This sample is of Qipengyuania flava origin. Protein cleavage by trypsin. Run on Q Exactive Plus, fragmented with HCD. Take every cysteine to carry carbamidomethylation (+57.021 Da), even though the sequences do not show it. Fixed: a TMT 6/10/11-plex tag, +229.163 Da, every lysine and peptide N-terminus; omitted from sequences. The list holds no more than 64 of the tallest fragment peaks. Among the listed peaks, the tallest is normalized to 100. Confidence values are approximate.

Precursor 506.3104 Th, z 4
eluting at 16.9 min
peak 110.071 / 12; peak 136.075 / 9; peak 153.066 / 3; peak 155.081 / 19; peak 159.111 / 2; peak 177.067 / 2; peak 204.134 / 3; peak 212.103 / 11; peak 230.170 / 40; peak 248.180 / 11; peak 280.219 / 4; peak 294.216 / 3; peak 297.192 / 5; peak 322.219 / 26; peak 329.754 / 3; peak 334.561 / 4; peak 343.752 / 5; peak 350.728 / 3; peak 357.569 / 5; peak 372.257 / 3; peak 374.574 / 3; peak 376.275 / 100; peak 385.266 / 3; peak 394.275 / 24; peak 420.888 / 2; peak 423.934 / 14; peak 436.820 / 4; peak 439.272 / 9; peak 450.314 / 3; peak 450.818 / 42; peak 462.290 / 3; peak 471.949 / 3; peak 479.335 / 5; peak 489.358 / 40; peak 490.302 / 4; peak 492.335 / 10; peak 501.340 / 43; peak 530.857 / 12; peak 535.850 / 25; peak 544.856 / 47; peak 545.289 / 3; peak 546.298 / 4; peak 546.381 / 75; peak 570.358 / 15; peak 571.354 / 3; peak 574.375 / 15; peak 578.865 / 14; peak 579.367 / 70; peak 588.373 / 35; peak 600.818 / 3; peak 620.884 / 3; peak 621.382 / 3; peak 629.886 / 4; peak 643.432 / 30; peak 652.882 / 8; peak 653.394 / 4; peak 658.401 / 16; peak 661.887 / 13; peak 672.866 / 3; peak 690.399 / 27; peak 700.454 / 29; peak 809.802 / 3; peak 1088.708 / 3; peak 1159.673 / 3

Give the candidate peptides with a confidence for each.
KVTLTSSM[Oxidation]GPGLK
P(correct): 0.99
Competing matches: none

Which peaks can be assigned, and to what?
155.081 → internal-GP
212.103 → internal-GPG
230.170 → tag ion
294.216 → b1(2+)
322.219 → y4(2+)
343.752 → b2(2+)
350.728 → y5(2+)
376.275 → y1
385.266 → b3-H2O(2+)
394.275 → b3(2+)
450.818 → b4(2+)
489.358 → y2
492.335 → b5-H2O(2+)
501.340 → b5(2+)
535.850 → b6-H2O(2+)
544.856 → b6(2+)
546.381 → y3
579.367 → b7-H2O(2+)
588.373 → b7(2+)
643.432 → y4
652.882 → b8-H2O(2+)
661.887 → b8(2+)
690.399 → b9(2+)
700.454 → y5
1088.708 → b6

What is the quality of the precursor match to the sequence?
m/z (calc) = 506.3114; error = -1.9 ppm.

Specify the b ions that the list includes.
b1, b2, b3, b4, b5, b6, b7, b8 and b9.